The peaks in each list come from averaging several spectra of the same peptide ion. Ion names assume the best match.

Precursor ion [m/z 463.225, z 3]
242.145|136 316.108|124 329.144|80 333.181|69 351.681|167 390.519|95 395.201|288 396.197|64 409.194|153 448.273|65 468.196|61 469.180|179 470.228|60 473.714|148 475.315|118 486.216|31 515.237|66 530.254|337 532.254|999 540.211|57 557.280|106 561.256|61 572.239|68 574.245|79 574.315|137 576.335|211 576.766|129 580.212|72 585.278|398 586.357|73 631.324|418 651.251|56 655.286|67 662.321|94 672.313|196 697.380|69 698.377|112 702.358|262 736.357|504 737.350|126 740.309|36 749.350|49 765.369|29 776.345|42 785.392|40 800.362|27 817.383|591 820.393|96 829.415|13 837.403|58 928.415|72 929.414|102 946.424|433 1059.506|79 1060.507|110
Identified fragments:
395.201: y3+ +YGR
532.254: y4+ +H
631.324: y5+ +V
702.358: y6+ +A
351.681: y6++
817.383: y7+ +D
409.194: y7++
946.424: y8+ +E
473.714: y8++
1059.506: y9+ +L
530.254: y9++
329.144: b3+ +AEQ
515.237: y4-NH3+
800.362: y7-NH3+
928.415: y8-H2O+
929.414: y8-NH3+
585.278: y10-H2O++
740.309: b7-NH3+
242.145: QL internal
316.108: EDA internal
486.216: QLED internal
396.197: y3+ M+1
Best hit: AEQLEDAVHYGR
Confidence: near certain, 99%
Calculated monoisotopic mass: 1386.6528 Da; Intensity explained: 60%; Cleavages seen: 7 of 11

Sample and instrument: Sample source (organism): Zea mays. Fragment ions were generated by CID.